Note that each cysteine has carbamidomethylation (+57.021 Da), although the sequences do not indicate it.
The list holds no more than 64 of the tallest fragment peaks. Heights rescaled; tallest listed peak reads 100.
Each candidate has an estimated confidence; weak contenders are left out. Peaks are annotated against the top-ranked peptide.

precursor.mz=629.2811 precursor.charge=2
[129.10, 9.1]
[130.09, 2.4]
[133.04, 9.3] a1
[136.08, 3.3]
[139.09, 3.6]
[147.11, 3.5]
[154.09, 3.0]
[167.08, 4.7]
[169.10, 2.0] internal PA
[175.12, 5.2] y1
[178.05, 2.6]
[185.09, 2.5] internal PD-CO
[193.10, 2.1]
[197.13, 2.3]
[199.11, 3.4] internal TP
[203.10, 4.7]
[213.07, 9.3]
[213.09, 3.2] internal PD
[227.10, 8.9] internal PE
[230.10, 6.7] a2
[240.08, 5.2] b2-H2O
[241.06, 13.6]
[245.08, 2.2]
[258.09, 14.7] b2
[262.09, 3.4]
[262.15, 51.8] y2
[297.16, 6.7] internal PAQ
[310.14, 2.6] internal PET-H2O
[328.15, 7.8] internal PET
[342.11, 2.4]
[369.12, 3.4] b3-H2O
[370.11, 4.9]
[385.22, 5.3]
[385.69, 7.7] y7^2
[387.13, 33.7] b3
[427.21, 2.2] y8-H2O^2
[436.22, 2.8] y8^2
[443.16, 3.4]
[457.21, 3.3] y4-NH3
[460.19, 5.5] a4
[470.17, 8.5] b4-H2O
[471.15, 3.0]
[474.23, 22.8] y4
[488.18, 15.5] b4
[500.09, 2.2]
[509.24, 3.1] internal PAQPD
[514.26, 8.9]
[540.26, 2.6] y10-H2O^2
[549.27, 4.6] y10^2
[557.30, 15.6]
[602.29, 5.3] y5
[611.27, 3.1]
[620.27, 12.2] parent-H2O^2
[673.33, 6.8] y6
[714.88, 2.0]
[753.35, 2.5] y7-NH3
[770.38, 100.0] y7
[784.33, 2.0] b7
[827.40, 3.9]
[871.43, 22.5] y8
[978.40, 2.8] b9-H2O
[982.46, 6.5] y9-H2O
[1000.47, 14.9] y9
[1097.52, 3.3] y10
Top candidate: CPETPAQPDSR 0.99
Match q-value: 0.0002
Source protein: Wee1-like protein kinase 2 (WEE2, P0C1S8)
Residues: 91-101
Protein's organism: Homo sapiens

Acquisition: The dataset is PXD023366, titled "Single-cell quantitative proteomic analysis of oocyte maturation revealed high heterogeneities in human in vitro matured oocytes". The sample derives from Homo sapiens. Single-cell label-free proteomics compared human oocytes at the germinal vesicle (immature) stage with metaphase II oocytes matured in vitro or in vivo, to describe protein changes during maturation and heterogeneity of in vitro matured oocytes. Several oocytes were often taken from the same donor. enzyme=trypsin. These are HCD spectra acquired on Q Exactive HF.